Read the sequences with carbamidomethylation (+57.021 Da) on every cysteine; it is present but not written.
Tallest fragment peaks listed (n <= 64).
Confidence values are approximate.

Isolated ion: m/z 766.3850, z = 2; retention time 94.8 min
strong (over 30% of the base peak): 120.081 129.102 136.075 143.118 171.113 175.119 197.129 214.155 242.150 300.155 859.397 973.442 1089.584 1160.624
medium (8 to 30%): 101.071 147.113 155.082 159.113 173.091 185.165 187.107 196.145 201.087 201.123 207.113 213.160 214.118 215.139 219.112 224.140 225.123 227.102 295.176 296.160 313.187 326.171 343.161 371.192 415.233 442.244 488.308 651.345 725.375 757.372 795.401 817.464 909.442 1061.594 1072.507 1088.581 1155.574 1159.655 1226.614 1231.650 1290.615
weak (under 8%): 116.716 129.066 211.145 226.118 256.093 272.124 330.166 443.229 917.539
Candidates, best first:
* QIAFVNPSYM(ox)AFK [very high]
Modifications: oxidation on M10
Molecular formula: C72H106N16O19S
Monoisotopic mass: 1530.7541 Da
Share of listed intensity explained: 44%
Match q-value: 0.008
Order not fixed by the main ion series: Q1-I2, P7-F12
Peak labels:
a1	101.071
imm. F	120.081
y1-H2O	129.102
imm. Y	136.075
y1	147.113
a2	214.155
b2-H2O	224.140
b2-NH3	225.123
b2	242.150
b3-H2O	295.176
b3-NH3	296.160
b3	313.187
b4-H2O	442.244
b4-NH3	443.229
prec-H2O++	757.372
y7-CH4SO	795.401
y7	859.397
y8-CH4SO	909.442
y8	973.442
y9	1072.507
y10-CH4SO	1155.574
y11-CH4SO	1226.614
y11	1290.615

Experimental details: Proteolytic enzyme: trypsin. What were the spectra measured on? Q Exactive HF.